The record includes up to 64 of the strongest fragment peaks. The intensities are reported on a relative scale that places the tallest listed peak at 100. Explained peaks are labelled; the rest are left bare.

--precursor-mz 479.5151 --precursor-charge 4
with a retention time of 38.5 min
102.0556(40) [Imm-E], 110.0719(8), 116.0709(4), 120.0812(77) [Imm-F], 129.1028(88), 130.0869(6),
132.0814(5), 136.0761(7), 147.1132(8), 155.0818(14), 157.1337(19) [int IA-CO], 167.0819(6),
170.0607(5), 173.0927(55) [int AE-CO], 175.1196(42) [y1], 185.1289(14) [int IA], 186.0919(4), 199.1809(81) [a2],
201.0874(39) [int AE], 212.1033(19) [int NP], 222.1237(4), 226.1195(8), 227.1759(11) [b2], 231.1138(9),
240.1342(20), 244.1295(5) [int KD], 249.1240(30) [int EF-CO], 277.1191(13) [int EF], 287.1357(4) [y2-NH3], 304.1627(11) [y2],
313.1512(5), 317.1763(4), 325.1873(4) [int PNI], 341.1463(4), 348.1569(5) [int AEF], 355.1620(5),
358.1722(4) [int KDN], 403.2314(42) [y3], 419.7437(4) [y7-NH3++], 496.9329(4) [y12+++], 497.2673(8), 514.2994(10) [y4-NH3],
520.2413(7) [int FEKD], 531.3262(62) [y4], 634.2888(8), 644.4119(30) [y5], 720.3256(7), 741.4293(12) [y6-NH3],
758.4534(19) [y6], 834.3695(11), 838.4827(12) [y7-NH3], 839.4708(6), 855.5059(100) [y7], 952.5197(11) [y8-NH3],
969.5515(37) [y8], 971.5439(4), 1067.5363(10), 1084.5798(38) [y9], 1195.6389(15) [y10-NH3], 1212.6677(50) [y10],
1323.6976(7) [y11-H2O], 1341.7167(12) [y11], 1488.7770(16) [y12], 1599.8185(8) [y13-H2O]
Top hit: LIAEFEKDNPNIKVER, 0.99
Calculated monoisotopic mass: 1914.0211 Da; Intensity explained: 79%; Protein match: ABC transporter substrate-binding protein (HMPREF9195_00521, A0AA87NSU5); Residues: 50-65; Order not shown by the fragments: A3-E4

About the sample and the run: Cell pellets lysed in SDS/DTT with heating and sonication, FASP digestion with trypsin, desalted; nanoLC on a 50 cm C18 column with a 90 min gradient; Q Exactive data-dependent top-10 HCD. Recorded for this sample: material: cell pellet. enzyme=trypsin. The data come from Q Exactive.